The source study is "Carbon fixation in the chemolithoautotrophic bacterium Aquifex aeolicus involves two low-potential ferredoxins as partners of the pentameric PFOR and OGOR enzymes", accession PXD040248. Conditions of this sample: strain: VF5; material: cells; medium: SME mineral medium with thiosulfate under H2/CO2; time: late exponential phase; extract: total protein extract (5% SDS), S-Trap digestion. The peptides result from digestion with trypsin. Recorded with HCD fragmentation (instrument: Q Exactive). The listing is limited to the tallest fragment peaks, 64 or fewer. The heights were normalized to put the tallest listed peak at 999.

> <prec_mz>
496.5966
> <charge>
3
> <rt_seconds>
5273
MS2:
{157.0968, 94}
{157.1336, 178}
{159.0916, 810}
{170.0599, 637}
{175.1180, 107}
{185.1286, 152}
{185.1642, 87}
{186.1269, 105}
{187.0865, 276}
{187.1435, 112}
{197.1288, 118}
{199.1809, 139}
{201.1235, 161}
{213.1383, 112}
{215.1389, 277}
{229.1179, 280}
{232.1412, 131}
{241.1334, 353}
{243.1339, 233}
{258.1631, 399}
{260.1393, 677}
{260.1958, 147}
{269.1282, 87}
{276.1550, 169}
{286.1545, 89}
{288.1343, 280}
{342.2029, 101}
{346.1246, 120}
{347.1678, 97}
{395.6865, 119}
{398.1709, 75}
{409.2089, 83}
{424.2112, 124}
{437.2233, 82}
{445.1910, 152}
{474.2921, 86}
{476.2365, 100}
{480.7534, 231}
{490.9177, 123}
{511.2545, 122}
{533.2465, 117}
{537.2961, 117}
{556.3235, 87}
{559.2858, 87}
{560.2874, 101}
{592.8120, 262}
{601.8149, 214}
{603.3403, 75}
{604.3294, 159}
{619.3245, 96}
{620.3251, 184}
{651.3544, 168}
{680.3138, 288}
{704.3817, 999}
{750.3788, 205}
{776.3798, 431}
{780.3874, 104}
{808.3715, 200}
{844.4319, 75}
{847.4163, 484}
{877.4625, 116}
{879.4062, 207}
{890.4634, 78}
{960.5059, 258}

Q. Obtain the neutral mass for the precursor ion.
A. M = (m/z − 1.00728) × 3 = 1486.768 Da.

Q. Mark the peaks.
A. 276.1550: y2 +EK; 476.2365: y4 +AE; 604.3294: y5 +K; 776.3798: y7 +GD; 847.4163: y8 +A; 424.2112: y8++; 960.5059: y9 +L; 480.7534: y9++; 537.2961: y10++ +L; 601.8149: y11++ +E; 651.3544: y12++ +V; 286.1545: b2 +WV; 592.8120: y11-H2O++; 258.1631: a2; 490.9177: p-NH3+++; 342.2029: internal VEL; 159.0916: imm. W

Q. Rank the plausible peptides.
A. WVELLAGDKAEEK 0.99

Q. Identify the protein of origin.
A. Isocitrate dehydrogenase [NADP] (icd, O67480), residues 77 to 89.

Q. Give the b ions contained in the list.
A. b2.

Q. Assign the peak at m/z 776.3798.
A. The ion at m/z 776.3798 is y7, corresponding to the last 7 residues (GDKAEEK), charge 1+.

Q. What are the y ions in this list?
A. y2, y4, y5, y7, y8, y9, y10, y11 and y12.